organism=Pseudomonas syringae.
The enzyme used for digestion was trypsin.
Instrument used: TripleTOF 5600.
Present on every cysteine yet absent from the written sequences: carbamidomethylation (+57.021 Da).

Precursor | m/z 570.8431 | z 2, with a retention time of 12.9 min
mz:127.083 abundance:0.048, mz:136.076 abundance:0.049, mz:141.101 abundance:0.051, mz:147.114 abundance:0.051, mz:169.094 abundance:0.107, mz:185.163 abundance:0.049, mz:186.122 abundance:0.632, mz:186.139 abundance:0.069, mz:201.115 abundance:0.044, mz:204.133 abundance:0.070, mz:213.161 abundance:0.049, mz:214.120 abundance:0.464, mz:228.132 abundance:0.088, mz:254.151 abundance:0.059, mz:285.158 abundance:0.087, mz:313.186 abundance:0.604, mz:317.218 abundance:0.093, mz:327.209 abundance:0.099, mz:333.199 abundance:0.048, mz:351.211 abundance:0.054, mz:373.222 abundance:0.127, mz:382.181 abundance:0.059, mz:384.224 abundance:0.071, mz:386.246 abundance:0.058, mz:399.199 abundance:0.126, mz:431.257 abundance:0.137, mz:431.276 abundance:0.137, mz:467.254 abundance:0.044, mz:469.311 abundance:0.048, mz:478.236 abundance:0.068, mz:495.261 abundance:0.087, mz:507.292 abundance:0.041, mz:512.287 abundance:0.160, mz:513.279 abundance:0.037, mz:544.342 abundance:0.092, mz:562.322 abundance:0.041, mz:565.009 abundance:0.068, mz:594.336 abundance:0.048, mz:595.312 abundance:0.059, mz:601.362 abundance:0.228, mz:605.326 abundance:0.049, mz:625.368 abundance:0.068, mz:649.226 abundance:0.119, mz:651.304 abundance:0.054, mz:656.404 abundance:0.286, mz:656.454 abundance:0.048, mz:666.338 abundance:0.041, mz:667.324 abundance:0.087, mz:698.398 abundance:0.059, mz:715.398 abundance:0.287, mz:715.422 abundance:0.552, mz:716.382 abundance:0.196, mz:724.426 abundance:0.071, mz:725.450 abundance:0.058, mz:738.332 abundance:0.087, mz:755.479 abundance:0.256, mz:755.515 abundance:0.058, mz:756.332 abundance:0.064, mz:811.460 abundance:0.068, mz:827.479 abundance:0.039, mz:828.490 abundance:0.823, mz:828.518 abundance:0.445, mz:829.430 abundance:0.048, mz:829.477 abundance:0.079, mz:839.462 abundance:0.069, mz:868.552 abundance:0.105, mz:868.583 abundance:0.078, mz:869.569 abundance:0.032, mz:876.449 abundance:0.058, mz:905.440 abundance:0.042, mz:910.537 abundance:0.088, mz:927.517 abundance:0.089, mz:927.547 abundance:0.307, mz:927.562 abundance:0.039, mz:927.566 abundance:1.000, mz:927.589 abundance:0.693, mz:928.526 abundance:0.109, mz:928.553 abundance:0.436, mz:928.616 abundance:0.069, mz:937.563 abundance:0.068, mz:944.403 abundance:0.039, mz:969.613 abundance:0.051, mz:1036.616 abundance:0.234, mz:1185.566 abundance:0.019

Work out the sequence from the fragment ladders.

Given a precursor m/z of 570.8431 and a charge of 2+, the neutral mass equals 1139.672 Da.

With water plus a proton (19.018) as the starting point, the y ladder from the C-terminus reads:
y1 147.114: +128.096 = K
y2 204.133: +57.019 = G
y3 317.218: +113.085 = L/I
y4 431.257: +114.039 = N
y5 544.342: +113.085 = L/I
y6 601.362: +57.020 = G
y7 715.398: +114.036 = N
y8 828.490: +113.092 = L/I
y9 927.562: +99.072 = V
From the last y ion to the whole peptide (MH+): 213.12 = a gap that could be G + R, or N + V

For the b series, read from the N-terminus and start from a proton (1.007):
b2 214.120: +213.113 = a gap that could be G + R, or N + V
b3 313.186: +99.066 = V
b 937.563: +624.377 = an open gap
From the end of the b ladder to the whole peptide (MH+, less water): 185.11 = a gap that could be G + K

Partial sequence: <213.113>VLNGLNLGK. L = Leu or Ile.

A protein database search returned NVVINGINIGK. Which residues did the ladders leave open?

213.113: NV, 213.111 by calculation
Total: 1139.666 Da calculated, 1139.672 Da from the precursor.

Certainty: 99%
What each peak is:
m/z 147.114: y1+
m/z 186.122: a2+
m/z 204.133: y2+
m/z 214.120: b2+
m/z 313.186: b3+
m/z 317.218: y3+
m/z 384.224: int VING
m/z 399.199: int NGIN
m/z 431.257: y4+
m/z 544.342: y5+
m/z 562.322: precursor-NH3++
m/z 601.362: y6+
m/z 715.398: y7+
m/z 811.460: y8-NH3+
m/z 828.490: y8+
m/z 910.537: y9-NH3+
m/z 927.562: y9+
m/z 937.563: b9+